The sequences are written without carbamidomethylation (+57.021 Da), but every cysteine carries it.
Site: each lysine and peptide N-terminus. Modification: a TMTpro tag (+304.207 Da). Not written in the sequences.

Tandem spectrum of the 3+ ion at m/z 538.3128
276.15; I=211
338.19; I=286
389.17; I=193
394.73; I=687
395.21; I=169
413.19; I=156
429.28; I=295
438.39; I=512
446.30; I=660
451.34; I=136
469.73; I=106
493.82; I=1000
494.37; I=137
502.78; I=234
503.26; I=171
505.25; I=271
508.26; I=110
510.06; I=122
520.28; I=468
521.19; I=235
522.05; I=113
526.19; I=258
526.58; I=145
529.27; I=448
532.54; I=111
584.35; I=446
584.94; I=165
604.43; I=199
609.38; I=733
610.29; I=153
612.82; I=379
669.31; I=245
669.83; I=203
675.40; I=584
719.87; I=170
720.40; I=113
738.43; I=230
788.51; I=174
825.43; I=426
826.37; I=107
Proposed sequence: TVVALSEYGITR
Match confidence: almost certain
PTMs: only the fixed ones
Elemental formula: C66[13C]7H122N16[15N]2O22
Intensity explained: 66%
Cleavages seen: 8 of 11
Precursor neutral mass: 1611.917 Da
Order taken from the database: T1-A4
Peak annotations: y2 = 276.15; y3 = 389.17; y4 = 446.30; y5 = 609.38; y6 = 738.43; y7 = 825.43; y7²⁺ = 413.19; y8²⁺ = 469.73; b4 = 675.40; b5 = 788.51; b6²⁺ = 438.39; b7²⁺ = 502.78; b8²⁺ = 584.35; b9²⁺ = 612.82; b10²⁺ = 669.31; b11²⁺ = 719.87; b7-H2O²⁺ = 493.82; y4-NH3 or b6-H2O²⁺ = 429.28; b2 or y9²⁺ = 505.25; b3 or y11²⁺ = 604.43; precursor-H2O³⁺ = 532.54; y5+i = 610.29; y7+i = 826.37

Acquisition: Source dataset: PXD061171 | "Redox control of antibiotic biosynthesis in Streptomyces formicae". Sampled organism(s): Streptomyces formicae. Enzyme: trypsin. The instrument in this experiment was Orbitrap Eclipse; ions were fragmented by CID. MS2 resolution: low (0.5 m/z tolerance).